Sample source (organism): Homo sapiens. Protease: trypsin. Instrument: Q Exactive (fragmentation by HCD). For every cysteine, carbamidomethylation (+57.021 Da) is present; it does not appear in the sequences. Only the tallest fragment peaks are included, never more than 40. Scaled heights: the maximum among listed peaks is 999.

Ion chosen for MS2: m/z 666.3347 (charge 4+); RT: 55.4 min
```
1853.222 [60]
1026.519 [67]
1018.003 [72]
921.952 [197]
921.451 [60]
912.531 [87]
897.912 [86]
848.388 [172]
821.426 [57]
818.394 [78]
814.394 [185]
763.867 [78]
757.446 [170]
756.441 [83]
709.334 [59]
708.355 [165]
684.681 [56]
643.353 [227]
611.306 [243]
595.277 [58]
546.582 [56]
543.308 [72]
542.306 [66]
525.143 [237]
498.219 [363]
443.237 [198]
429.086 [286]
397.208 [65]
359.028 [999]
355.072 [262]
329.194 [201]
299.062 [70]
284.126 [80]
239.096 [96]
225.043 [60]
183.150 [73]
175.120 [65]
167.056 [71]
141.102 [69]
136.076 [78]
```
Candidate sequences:
* IPADVDPLTITSSLSSDGVLTVNGPR plus a calcium ion in place of two protons (+37.947 Da), site not determined (0.90)
Protein: Alpha-crystallin B chain (CRYAB, P02511)
Location: 124-149
Precursor neutral mass: 2661.310 Da
Ions assigned:
175.120: y1
183.150: a2
284.126: int PAD
329.194: y3
397.208: b4
443.237: y4
498.219: int PADVD
542.306: y5
595.277: int PADVDP
611.306: b6
643.353: y6
708.355: b7
756.441: y7
763.867: y15++
814.394: y16++
912.531: y9
921.451: y18++
1018.003: y20-NH3++
1026.519: y20++